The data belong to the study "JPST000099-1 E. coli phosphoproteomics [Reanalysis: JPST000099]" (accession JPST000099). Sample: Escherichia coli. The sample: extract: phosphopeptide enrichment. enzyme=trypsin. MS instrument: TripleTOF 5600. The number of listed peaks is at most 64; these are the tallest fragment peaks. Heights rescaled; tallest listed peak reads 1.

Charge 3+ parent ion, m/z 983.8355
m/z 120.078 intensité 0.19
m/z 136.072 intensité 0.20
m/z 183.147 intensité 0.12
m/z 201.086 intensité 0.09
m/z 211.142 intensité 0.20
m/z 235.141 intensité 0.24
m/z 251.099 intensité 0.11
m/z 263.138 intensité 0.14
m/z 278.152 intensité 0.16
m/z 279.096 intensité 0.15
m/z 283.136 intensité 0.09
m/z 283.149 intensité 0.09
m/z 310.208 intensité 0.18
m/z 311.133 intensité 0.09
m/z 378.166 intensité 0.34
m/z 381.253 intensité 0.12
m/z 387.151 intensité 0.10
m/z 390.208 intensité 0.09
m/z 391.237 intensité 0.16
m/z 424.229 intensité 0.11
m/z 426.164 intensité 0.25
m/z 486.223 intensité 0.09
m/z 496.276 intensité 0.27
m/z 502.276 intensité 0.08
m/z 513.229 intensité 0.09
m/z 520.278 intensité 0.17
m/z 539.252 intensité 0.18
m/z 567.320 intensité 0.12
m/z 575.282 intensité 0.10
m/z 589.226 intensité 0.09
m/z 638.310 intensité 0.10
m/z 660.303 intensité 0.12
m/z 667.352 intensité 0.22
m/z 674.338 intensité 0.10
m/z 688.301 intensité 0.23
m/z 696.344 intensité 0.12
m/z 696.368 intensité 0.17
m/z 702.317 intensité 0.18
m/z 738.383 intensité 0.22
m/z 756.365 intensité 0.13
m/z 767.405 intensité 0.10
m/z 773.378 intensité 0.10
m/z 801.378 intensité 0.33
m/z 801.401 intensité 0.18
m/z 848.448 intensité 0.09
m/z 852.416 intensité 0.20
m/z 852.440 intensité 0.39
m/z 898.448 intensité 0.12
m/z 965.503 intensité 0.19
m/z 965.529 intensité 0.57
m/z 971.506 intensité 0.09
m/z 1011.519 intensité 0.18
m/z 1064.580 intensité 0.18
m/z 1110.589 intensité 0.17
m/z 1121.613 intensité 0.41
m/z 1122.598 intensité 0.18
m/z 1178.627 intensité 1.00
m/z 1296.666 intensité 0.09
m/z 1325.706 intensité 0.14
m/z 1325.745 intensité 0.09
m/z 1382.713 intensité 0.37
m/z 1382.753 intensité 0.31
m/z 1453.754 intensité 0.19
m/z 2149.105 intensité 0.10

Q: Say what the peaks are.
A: 278.152 [y2 +MK]; 391.237 [y3 +L]; 520.278 [y4 +E]; 667.352 [y5 +F]; 738.383 [y6 +A]; 852.440 [y7 +N]; 965.503 [y8 +L]; 1064.580 [y9 +V]; 1121.613 [y10 +G]; 1178.627 [y11 +G]; 1325.706 [y12 +F]; 1382.713 [y13 +G]; 1453.754 [y14 +A]; 2149.105 [y21]; 263.138 [b2 +YV]; 378.166 [b3 +D]; 688.301 [b5 +YF]; 801.378 [b6 +L]; 898.448 [b7 +P]; 1011.519 [b8 +I]; 1110.589 [b9 +V]; 1296.666 [b11 +AD]; 502.276 [y4-H2O]; 1122.598 [y22-H2O^2+]; 235.141 [a2]; 660.303 [a5]; 201.086 [internal-AE]; 211.142 [internal-LP]; 279.096 [internal-DY]; 381.253 [internal-PIVA]; 387.151 [internal-ADAE]; 426.164 [internal-DYF]; 496.276 [internal-PIVAD]; 539.252 [internal-DYFL]; 120.078 [imm(F)]

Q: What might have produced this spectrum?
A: YVDYFLPIVADAEAGFGGVLNAFELMK - confident